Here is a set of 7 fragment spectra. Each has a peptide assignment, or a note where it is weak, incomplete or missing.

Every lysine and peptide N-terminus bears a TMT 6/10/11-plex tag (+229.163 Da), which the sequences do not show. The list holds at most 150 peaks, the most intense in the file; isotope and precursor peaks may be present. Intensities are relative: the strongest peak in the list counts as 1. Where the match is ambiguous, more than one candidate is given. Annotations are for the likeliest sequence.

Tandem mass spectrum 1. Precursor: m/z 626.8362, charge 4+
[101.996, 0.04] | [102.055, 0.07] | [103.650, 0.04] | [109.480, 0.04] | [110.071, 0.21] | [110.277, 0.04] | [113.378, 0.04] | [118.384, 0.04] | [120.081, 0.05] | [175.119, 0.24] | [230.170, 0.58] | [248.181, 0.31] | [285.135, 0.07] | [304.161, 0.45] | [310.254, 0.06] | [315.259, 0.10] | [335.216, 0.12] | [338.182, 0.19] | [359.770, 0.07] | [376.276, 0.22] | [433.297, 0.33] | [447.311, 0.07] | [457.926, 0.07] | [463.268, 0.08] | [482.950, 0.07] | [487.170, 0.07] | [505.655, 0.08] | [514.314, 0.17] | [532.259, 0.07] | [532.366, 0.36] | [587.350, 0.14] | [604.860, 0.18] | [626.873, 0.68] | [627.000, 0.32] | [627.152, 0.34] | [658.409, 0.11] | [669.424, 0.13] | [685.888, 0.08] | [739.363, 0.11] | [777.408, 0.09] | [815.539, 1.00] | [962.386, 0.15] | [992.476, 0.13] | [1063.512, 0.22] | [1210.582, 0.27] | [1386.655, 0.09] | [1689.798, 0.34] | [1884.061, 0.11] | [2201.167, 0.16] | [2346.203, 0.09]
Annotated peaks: y1+ +R (175.119), y2+ +E (304.161), y7+ (962.386), y10++ +ASK (739.363), y12+ +PD (1689.798), b3+ +IKD (815.539), b5++ +PD (514.314), b11+ (1884.061), b13+ +W[+15.9949]D (2201.167), b14+++ +E (777.408), a1+ (315.259), imm E (102.055), whole tag (230.170)
Leading candidate: IKDPDASKPEDW[+15.9949]DER (30%); else IKDPDASKP[+15.9949]EDWDER (10%); else something unlisted (60%)

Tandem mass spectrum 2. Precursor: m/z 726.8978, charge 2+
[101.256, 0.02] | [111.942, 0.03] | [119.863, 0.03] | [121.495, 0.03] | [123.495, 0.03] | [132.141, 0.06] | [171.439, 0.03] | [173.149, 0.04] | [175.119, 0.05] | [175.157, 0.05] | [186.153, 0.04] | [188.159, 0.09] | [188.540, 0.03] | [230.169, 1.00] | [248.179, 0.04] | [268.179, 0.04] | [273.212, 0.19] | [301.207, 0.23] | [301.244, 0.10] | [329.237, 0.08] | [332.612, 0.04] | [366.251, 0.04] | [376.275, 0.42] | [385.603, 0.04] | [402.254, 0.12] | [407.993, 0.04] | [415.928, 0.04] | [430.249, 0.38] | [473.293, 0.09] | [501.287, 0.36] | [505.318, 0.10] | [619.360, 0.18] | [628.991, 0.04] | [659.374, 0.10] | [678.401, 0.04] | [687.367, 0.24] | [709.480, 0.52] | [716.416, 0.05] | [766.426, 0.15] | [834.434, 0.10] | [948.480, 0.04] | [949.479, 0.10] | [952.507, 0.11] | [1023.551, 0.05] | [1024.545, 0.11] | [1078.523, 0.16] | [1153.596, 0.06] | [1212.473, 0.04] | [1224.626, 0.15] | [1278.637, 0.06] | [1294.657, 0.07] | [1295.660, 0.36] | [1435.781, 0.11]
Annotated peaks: y1+ +K (376.275), y2+ +E (505.318), y3+ +N (619.360), y4+ +F (766.426), y5+ +W (952.507), y6+ +A (1023.551), b1+ +A (301.207), b2+ +E (430.249), b3+ +A (501.287), b4+ +W (687.367), b5+ +F (834.434), b6+ +N (948.480), a1+ (273.212), a2+ (402.254), a3+ (473.293), a4+ (659.374), whole tag (230.169)
Leading candidate: AEAWFNEK (99%)

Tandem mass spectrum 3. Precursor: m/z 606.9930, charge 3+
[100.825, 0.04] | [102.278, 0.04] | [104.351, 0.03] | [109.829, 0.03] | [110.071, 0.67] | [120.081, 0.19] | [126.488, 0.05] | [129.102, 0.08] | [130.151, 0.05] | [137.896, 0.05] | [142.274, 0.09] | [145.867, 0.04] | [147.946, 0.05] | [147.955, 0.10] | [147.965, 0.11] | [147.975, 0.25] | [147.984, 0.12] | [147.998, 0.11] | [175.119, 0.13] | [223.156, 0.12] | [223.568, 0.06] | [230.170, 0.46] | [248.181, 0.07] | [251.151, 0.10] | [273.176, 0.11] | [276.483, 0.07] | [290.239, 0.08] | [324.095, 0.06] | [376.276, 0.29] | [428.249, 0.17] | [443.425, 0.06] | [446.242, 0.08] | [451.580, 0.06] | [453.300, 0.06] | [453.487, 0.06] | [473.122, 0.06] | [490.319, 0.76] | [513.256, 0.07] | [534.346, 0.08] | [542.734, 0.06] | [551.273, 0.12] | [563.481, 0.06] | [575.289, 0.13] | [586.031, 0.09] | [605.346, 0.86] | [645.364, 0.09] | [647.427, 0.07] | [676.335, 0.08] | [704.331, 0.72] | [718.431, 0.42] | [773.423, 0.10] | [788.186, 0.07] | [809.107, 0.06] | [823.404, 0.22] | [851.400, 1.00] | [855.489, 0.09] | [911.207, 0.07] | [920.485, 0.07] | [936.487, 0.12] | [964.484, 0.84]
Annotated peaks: y1+ +K (376.276), y2+ +N (490.319), y3+ +N[+0.9840] (605.346), y4+ +I (718.431), y5+ +H (855.489), y5++ (428.249), b2+ +SE (446.242), b3+ +E (575.289), b4+ +E (704.331), b5+ +F (851.400), b6+ +I (964.484), b7++ +H (551.273), a4+ (676.335), a5+ (823.404), a6+ (936.487), int IH-CO (223.156), int IH (251.151), imm H (110.071), imm F (120.081), whole tag (230.170)
Leading candidate: SEEEFIHIN[+0.9840]NK (98%)

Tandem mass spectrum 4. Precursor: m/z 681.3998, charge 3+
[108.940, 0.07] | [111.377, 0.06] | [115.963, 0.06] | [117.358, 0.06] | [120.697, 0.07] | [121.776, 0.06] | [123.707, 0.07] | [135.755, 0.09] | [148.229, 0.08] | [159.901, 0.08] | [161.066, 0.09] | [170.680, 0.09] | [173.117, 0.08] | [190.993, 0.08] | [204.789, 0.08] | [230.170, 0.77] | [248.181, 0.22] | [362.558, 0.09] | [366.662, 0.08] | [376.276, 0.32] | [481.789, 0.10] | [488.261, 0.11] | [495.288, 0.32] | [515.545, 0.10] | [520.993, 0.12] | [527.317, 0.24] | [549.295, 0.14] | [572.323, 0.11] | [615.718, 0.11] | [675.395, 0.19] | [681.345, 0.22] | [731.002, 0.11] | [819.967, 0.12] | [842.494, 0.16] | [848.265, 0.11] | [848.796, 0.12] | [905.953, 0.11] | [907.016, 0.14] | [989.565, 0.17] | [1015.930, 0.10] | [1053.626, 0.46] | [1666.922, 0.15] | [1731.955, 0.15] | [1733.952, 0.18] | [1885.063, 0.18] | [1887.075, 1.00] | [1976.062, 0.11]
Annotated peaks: y1+ +K (376.276), y8+ (1053.626), y8++ (527.317), y12++ (842.494), b2+ +EE (488.261), b5+ +SGK (989.565), b5++ (495.288), b12+ (1666.922), parent-H2O+++ (675.395), whole tag (230.170)
Leading candidate: EESGKP[+15.9949]GAHVTVK (20%); else EESGKPGAH[+15.9949]VTVK (15%); else something unlisted (65%)

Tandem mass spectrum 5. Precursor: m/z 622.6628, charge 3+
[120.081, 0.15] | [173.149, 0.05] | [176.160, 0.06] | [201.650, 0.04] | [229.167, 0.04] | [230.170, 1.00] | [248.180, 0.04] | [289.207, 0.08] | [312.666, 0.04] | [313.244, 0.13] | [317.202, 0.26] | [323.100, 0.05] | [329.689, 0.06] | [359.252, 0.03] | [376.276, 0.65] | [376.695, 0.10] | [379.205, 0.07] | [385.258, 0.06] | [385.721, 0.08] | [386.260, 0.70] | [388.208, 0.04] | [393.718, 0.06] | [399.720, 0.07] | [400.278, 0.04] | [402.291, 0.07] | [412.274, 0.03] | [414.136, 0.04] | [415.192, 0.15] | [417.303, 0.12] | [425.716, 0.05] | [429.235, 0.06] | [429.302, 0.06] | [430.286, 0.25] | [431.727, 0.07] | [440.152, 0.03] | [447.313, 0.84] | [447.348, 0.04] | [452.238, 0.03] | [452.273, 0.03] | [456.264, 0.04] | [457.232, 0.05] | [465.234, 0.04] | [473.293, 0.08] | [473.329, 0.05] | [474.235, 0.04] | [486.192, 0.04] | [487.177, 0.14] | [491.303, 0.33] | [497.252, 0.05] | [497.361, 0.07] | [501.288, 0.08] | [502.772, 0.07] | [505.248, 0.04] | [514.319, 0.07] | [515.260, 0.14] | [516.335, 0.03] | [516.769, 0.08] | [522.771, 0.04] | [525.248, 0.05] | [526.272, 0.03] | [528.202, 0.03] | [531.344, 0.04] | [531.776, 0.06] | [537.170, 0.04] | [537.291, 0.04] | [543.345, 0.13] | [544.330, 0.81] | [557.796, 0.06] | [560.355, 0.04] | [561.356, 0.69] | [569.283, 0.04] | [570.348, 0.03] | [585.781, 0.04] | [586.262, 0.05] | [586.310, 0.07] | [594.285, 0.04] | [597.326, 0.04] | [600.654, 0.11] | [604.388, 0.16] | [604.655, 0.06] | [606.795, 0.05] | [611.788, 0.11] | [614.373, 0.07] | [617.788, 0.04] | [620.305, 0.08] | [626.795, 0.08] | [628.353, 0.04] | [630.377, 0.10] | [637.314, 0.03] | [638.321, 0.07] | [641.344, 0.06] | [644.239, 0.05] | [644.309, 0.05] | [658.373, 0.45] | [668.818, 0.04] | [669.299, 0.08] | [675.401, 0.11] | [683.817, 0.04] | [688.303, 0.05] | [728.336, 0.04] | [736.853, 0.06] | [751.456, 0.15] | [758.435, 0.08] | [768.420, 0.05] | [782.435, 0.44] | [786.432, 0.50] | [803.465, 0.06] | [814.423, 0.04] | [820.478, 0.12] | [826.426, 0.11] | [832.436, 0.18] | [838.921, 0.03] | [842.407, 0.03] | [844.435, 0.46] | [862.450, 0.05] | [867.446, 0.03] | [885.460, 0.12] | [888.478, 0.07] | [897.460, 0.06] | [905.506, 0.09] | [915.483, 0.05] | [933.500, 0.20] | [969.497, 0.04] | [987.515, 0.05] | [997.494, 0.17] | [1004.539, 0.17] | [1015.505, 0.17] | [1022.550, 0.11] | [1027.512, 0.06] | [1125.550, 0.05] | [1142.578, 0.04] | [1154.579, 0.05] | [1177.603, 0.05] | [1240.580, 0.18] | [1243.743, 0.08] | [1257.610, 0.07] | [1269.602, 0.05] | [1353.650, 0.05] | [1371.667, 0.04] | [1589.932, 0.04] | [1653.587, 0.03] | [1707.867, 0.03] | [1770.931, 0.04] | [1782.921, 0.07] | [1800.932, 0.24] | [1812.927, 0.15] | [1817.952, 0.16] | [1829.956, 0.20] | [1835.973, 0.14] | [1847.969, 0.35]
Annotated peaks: nothing assigned
Leading candidate: not identified

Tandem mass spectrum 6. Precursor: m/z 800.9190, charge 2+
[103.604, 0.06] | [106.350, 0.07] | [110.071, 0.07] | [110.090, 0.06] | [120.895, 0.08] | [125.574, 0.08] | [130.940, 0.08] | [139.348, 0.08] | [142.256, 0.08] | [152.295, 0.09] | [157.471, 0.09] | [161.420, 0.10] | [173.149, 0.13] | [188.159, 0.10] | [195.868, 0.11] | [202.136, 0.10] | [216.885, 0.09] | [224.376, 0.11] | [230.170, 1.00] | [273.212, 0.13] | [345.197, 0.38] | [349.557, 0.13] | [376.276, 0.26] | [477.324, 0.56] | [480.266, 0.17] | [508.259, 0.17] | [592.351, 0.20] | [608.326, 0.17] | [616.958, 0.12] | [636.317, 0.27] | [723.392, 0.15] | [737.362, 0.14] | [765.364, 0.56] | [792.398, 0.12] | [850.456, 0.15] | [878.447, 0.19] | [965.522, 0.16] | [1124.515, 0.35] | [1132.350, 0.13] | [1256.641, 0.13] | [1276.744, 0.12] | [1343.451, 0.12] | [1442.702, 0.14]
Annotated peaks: y1+ +K (376.276), y2+ +T (477.324), y3+ +N[+0.9840] (592.351), y4+ +M (723.392), y6+ +EL (965.522), y8+ +YQ (1256.641), b1+ +D (345.197), b2+ +Y (508.259), b3+ +Q (636.317), b4+ +E (765.364), b5+ +L (878.447), b7+ +MN[+0.9840] (1124.515), a2+ (480.266), a3+ (608.326), a5+ (850.456), parent-NH3++ (792.398), whole tag (230.170)
Leading candidate: DYQELMN[+0.9840]TK (99%)

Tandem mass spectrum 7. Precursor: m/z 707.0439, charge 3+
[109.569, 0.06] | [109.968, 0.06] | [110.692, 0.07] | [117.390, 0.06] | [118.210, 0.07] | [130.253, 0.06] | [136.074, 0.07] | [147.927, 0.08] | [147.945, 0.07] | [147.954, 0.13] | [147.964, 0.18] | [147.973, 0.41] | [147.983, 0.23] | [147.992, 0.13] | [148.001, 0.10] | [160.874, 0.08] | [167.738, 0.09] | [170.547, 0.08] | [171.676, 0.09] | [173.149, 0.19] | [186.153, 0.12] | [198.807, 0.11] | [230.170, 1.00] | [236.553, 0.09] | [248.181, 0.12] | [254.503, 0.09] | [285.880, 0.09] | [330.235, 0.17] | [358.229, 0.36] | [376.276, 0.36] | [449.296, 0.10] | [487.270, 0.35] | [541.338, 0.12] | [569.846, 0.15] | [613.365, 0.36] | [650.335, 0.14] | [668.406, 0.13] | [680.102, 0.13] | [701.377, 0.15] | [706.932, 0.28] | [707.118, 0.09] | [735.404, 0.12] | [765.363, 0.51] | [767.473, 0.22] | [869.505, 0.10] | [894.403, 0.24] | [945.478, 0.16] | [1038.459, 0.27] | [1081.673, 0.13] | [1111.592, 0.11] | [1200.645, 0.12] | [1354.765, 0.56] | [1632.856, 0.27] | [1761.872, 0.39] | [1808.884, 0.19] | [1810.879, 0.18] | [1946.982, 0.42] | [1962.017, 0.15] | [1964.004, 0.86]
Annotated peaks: y1+ +K (376.276), y5++ (449.296), y7+ +PS (1081.673), y7++ (541.338), y8++ +G (569.846), y9++ +S (613.365), y10+ +E (1354.765), y11++ +D (735.404), y12+ +Y (1632.856), b1+ +Q (358.229), b2+ +E (487.270), b3+ +Y (650.335), b4+ +D (765.363), b5+ +E (894.403), b7+ +SG (1038.459), y3-NH3+ (668.406), y4-NH3+ (767.473), a1+ (330.235), imm Y (136.074), whole tag (230.170)
Leading candidate: QEYDESGPSIVH[+15.9949]RK (75%); else something unlisted (25%)

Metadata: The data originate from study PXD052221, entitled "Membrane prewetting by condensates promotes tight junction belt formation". Source species: Canis lupus familiaris. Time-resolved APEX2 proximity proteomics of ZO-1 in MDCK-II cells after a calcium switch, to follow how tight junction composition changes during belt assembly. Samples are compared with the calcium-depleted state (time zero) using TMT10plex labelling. Proteins were cut into peptides with trypsin. The data come from Orbitrap Fusion Lumos.